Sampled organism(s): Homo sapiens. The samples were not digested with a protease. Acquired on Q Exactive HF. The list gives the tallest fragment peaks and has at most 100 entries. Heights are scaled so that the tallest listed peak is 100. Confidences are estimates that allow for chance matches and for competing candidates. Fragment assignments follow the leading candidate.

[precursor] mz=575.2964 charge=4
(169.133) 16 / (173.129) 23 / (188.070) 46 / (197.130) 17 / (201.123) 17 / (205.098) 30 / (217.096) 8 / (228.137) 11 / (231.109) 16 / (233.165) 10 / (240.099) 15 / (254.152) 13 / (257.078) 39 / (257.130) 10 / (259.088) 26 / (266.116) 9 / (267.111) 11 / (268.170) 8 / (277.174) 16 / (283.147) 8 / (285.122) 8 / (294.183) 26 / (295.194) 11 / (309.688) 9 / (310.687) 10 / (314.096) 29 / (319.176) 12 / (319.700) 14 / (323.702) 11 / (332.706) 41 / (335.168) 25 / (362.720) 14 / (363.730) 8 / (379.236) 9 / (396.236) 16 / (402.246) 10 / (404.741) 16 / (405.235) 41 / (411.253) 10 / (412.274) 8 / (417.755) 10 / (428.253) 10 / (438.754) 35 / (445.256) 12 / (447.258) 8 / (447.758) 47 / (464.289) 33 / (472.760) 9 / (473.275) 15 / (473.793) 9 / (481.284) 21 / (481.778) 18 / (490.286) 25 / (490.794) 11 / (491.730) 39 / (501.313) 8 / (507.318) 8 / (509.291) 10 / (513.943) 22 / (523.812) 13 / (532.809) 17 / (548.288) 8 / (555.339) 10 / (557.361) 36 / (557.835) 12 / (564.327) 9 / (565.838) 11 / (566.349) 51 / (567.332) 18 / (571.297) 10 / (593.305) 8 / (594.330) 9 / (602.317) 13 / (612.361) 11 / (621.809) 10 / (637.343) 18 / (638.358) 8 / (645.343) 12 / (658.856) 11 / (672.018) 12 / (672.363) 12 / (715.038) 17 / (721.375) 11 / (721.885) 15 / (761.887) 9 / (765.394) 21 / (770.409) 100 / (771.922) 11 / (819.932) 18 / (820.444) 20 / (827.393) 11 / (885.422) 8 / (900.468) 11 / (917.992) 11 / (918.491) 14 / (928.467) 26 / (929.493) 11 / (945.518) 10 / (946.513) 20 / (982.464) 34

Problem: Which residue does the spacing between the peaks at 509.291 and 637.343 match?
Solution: With a residue mass of 128.059, glutamine (Q) matches the gap of 128.052.

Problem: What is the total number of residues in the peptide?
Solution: Its length is 18 residues.

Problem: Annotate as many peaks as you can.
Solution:
285.122 → y2
335.168 → y5^2
885.422 → y7
982.464 → y8
491.730 → y8^2
621.809 → y10^2
509.291 → b4
637.343 → b5
319.176 → b5^2
765.394 → b6
928.467 → b7
602.317 → b9^2
658.856 → b10^2
672.018 → b16^3
715.038 → b17^3
267.111 → y2-H2O
593.305 → b9-H2O^2
197.130 → a2
900.468 → a7

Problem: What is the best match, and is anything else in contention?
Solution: (-17.03)-QIRQQQYKFLPSELRDEH (firm, 99%)